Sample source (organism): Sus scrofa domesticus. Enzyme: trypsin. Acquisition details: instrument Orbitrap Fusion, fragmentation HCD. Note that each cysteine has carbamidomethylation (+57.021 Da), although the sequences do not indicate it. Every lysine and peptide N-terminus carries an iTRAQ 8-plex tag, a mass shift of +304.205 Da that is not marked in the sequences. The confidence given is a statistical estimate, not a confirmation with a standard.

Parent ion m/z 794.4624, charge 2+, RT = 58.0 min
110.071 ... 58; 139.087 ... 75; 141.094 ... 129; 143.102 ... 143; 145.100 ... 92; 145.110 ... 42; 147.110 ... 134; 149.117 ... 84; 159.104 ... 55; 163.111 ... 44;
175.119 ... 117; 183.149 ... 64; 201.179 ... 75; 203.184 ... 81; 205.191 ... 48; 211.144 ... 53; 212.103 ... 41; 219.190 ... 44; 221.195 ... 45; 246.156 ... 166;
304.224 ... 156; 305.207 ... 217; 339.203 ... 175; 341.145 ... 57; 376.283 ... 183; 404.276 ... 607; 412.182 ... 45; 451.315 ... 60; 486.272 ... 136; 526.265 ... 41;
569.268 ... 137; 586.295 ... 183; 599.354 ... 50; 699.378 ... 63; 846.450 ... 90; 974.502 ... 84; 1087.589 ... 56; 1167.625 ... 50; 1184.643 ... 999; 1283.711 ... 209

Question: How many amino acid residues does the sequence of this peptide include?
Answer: Residues: 11.

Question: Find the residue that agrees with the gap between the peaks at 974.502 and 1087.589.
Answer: The interval measures 113.087 and matches leucine or isoleucine (L/I), residue mass 113.084.

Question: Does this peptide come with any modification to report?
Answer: No.

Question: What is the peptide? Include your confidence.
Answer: VPLQFLPNEAR (confidence 99%)

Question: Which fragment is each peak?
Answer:
175.12 y1
183.15 internal PL-CO
211.14 internal PL
212.10 internal PN
246.16 y2
339.20 internal PLQ
341.15 internal PNE
376.28 a1
412.18 internal PNEA
486.27 internal PLQF
569.27 y5-NH3
586.30 y5
599.35 internal PLQFL
699.38 y6
846.45 y7
974.50 y8
1087.59 y9
1167.63 y10-NH3
1184.64 y10

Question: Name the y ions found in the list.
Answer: y1, y2, y5, y6, y7, y8, y9 and y10.

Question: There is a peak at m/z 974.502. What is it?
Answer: m/z 974.502 is y8: the last 8 residues (QFLPNEAR), charge 1+.